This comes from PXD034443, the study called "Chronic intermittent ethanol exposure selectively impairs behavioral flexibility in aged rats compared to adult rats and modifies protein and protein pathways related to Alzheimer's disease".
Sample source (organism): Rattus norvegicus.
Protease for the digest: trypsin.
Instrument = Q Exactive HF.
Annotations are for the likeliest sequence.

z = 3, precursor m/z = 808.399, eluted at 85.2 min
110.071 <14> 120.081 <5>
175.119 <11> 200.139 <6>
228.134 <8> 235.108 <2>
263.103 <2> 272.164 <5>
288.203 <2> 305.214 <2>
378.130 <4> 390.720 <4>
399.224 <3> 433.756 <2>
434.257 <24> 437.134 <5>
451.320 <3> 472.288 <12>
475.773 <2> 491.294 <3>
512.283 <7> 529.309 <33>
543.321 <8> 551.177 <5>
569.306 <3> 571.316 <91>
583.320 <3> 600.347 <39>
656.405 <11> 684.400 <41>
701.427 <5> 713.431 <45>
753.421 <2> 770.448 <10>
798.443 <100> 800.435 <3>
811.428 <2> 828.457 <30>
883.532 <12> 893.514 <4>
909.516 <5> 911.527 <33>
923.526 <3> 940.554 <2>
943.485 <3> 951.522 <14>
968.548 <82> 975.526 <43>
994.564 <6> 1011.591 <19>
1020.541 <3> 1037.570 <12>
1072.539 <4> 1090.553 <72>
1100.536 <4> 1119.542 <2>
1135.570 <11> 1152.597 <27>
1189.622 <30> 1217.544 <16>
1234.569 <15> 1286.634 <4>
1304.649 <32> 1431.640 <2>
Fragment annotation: 175.12 y1+ +R; 288.20 y2+ +I; 472.29 y4+ +PS; 529.31 y5+ +G; 600.35 y6+ +A; 713.43 y7+ +I; 828.46 y8+ +D; 975.53 y9+ +F; 1090.55 y10+ +D; 1189.62 y11+ +V; 1304.65 y12+ +D; 434.26 b1+ +(tmtpro)-E; 571.32 b2+ +H; 684.40 b3+ +I; 798.44 b4+ +N; 911.53 b5+ +L; 968.55 b6+ +G; 1119.54 b7+ +C(triox); 1234.57 b8+ +D; 228.13 y4-NH3++; 512.28 y5-NH3+; 583.32 y6-NH3+; 811.43 y8-NH3+; 1072.54 y10-H2O+; 1286.63 y12-H2O+; 390.72 b4-H2O++; 893.51 b5-H2O+; 951.52 b6-NH3+; 475.77 b6-H2O++; 1217.54 b8-NH3+; 1431.64 b10-NH3+; 543.32 a2+; 656.41 a3+; 770.45 a4+; 883.53 a5+; 940.55 a6+; 235.11 internal-DF-CO; 263.10 internal-DF; 378.13 internal-DFD; 437.13 internal-LGC(triox)D; 110.07 imm(H); 120.08 imm(F); 305.21 tag ion
Peptide call: (tmtpro)-EHINLGC(triox)DVDFDIAGPSIR
Probability correct: 0.90
Chemical formula: C97[13C]7H164N26[15N]2O36S; Calculated monoisotopic mass: 2422.1759 Da; Share of listed intensity explained: 87%; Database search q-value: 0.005; Protein: Non-selective voltage-gated ion channel VDAC1 (Vdac1, Q9Z2L0); Position in protein: 121-139